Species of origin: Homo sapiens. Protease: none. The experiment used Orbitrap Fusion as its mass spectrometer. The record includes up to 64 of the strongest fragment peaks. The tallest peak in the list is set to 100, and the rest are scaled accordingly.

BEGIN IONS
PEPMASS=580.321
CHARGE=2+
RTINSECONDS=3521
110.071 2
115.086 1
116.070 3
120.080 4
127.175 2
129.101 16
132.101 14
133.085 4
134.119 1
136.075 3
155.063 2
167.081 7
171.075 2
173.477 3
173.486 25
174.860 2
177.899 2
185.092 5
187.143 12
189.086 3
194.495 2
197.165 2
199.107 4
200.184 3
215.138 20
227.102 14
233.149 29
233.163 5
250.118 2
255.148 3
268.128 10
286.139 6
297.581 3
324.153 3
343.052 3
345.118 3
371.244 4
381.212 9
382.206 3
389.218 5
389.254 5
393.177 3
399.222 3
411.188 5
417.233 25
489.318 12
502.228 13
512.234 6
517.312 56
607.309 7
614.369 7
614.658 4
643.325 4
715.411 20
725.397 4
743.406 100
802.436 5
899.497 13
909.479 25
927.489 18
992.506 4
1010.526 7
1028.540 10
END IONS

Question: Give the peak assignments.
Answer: 743.406: b_7+ | 517.312: b_5+ | 233.149: y_2+ | 417.233: y_4+ | 909.479: b_9-H2O+ | 715.411: a_7+ | 215.138: y_2-H2O+ | 927.489: b_9+ | 227.102: PE internal | 132.101: y_1+ | 899.497: a_9+ | 489.318: a_5+ | 268.128: PST-H2O internal | 1028.540: b_10+ | 167.081: PS-H2O internal | 1010.526: b_10-H2O+ | 614.369: b_6+ | 286.139: PST internal | 512.234: PEPST internal | 185.092: PS internal | 389.254: b_3+ | 411.188: PEPS internal | 389.218: LFGA internal | 120.080: imm F | 643.325: y_6+ | 199.107: PE-CO internal | 725.397: b_7-H2O+ | 371.244: b_3-H2O+ | 399.222: y_4-H2O+ | 324.153: PEP internal | 189.086: ST internal | 171.075: ST-H2O internal

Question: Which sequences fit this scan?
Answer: KLFGAPEPSTI (prob. 99%)

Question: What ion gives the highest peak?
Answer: m/z 743.406 is identified as b_7+, representing the first 7 residues (KLFGAPE), charge 1+.

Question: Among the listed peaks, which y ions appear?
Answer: y1, y2, y4 and y6.

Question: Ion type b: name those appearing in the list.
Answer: b3, b5, b6, b7, b9 and b10.